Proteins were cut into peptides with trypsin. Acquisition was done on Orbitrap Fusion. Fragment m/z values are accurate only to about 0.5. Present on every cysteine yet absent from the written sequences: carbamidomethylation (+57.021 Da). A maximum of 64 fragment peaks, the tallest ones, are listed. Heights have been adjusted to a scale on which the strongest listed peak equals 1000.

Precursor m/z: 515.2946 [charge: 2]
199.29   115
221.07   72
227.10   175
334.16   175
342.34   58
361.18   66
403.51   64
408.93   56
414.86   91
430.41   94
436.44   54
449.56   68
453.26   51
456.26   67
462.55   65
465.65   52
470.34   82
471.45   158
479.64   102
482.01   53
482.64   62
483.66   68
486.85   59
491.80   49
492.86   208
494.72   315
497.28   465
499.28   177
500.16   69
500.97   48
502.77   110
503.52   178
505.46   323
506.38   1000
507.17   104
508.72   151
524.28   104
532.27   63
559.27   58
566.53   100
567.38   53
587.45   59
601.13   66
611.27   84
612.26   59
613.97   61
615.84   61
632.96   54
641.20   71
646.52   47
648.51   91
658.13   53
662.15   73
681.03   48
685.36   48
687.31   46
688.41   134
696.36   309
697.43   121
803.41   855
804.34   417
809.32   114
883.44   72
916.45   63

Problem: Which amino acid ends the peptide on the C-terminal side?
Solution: Lysine, written K.

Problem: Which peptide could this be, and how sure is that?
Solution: LLDEEIAVK, confident

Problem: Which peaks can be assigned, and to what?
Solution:
m/z 430.41: y4
m/z 559.27: y5
m/z 688.41: y6
m/z 803.41: y7
m/z 916.45: y8
m/z 227.10: b2
m/z 342.34: b3
m/z 471.45: b4
m/z 883.44: b8
m/z 453.26: b4-H2O
m/z 199.29: a2
m/z 506.38: p-H2O++
m/z 804.34: y7 iso1

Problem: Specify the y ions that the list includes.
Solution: y4, y5, y6, y7 and y8.